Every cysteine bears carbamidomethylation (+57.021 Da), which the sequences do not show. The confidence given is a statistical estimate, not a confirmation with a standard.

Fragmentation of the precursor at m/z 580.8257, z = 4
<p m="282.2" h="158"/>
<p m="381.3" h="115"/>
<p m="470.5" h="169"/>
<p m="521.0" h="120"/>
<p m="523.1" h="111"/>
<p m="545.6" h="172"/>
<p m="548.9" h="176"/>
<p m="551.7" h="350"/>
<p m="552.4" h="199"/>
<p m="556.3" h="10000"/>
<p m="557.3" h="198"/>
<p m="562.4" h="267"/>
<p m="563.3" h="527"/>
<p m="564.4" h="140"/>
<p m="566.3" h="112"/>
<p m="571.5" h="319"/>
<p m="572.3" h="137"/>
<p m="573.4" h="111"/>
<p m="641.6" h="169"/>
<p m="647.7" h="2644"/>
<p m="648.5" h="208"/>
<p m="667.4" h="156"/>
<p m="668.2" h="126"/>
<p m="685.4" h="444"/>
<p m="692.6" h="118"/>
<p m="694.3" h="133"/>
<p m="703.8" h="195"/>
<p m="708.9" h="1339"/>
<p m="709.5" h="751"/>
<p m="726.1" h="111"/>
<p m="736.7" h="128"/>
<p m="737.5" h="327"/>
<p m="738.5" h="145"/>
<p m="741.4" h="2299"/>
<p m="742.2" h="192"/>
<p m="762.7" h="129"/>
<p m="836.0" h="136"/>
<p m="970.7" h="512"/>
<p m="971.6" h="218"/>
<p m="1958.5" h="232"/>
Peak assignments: 737.5 = y6, 970.7 = y17^2, 647.7 = y17^3, 685.4 = y18^3, 708.9 = y19^3, 741.4 = y20^3, 562.4 = b6-NH3, 738.5 = y6 M+1
Candidate: VPAIPTAFDKLTESIADYLKK
Confidence: 99%
Close rivals: none in contention
Elemental formula: C108H174N24O32
Theoretical neutral mass: 2319.2726 Da
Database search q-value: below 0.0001
Protein: Thioredoxin domain-containing protein (A0A8W8P7F8)
Protein positions: 250-270
Neutral mass: 2319.274 Da
Order not shown by the fragments: P5-I15, A16-K21

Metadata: This sample is of Magallana gigas origin. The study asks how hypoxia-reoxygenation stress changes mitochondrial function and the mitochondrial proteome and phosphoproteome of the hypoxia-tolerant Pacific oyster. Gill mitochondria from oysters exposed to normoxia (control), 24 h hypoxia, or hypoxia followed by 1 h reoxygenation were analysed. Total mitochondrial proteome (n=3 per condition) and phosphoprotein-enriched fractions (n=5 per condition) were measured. Sample details: material: gill mitochondria; extract: phosphoprotein-enriched mitochondrial proteins. Protease used: trypsin. Expect fragment mass errors of up to 0.5 m/z.